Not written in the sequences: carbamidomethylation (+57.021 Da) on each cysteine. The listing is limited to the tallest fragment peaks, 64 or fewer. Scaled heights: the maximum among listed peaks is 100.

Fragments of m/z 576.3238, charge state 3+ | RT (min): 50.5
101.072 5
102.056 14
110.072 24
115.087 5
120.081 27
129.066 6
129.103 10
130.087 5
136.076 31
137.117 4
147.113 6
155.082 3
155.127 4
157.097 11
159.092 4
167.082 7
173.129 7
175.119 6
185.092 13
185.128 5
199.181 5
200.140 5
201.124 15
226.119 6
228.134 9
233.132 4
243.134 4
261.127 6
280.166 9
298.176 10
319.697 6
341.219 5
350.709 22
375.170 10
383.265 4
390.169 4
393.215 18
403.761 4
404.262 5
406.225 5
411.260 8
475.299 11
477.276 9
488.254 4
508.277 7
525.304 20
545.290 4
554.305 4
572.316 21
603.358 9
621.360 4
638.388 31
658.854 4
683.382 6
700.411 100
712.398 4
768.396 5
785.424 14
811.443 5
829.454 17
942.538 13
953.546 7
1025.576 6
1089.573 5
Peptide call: PSLINIM(+15.99)IEPQATRK 0.99
Molecular formula: C75H131N21O23S
Error: +2.8 ppm
Explained intensity: 71%
Backbone bonds with an ion: 12 of 14
Source protein: 2-hydroxyacyl-CoA lyase 1 (HACL1, Q9UJ83)
Taxon: Homo sapiens
Residues the ladder does not order: P1-S2, T13-R14
Peaks accounted for: 147.113 is y1, 404.262 is y3, 475.299 is y4, 603.358 is y5, 700.411 is y6, 350.709 is y6^2+, 829.454 is y7, 942.538 is y8, 1089.573 is y9, 545.290 is y9^2+, 658.854 is y11^2+, 185.092 is b2, 298.176 is b3, 411.260 is b4, 525.304 is b5, 638.388 is b6, 785.424 is b7, 129.103 is y1-H2O, 130.087 is y1-NH3, 683.382 is y6-NH3, 811.443 is y7-H2O, 406.225 is y7-H2O^2+, 1025.576 is y9-CH4SO, 167.082 is b2-H2O, 280.166 is b3-H2O, 508.277 is b5-NH3, 621.360 is b6-NH3, 768.396 is b7-NH3, 157.097 is a2, 383.265 is a4, 173.129 is int SL-CO, 200.140 is int IN-CO, 201.124 is int SL, 226.119 is int PQ, 228.134 is int IN, 233.132 is int IM(+15.99)-CO, 243.134 is int IE, 261.127 is int IM(+15.99), 341.219 is int LIN, 375.170 is int NIM(+15.99), 390.169 is int M(+15.99)IE, 488.254 is int INIM(+15.99), 554.305 is int PQATR, 101.072 is Q immonium, 102.056 is E immonium

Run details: This one is from Homo sapiens. Proteolysis: trypsin. Acquired with HCD fragmentation.